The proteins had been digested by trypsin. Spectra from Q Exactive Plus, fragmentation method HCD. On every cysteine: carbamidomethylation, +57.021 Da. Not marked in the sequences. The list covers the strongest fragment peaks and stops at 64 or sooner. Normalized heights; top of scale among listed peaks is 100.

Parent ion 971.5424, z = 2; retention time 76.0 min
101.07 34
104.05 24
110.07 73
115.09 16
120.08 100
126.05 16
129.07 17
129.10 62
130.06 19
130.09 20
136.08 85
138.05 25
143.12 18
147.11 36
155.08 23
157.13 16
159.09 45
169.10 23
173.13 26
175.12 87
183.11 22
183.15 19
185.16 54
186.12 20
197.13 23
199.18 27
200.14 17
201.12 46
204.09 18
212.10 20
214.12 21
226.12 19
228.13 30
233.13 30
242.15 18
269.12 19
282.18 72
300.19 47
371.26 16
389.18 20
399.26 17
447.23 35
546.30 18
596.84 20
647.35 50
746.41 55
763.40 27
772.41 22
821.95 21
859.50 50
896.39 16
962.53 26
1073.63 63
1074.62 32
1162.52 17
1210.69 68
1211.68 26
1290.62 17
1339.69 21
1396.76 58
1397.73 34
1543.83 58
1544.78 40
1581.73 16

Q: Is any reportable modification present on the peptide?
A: The answer is no.

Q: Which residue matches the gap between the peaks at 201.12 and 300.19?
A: A difference of 99.07 is observed; it matches valine (V), residue mass 99.07.

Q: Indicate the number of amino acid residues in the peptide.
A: Peptide length = 18 residues.

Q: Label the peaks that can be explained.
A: 120.08: imm(F), 175.12: y1, 110.07: imm(H), 282.18: b3-18, 1210.69: y11, 1073.63: y10, 1543.83: y14, 746.41: y7, 647.35: y6, 859.50: y8, 300.19: b3, 201.12: b2, 447.23: y4, 101.07: imm(Q), 962.53: p-18^2, 173.13: a2, 183.11: b2-18, 772.41: y14^2, 821.95: y15^2, 596.84: y11-18^2, 546.30: y5, 399.26: b4, 371.26: a4

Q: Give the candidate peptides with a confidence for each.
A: {"LSVVFGEHTLLVTVSGQR": 0.99}

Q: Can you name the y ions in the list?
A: y1, y4, y5, y6, y7, y8, y10, y11, y14 and y15.

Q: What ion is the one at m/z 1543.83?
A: m/z 1543.83 is assigned as y14, that is, the last 14 residues (FGEHTLLVTVSGQR), charge 1+.

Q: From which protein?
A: Ragulator complex protein LAMTOR4 (LAMTOR4, Q0VGL1), residues 66 to 83.

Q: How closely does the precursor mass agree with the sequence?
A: The calculated m/z comes out at 971.5415, for an error of +1.0 ppm.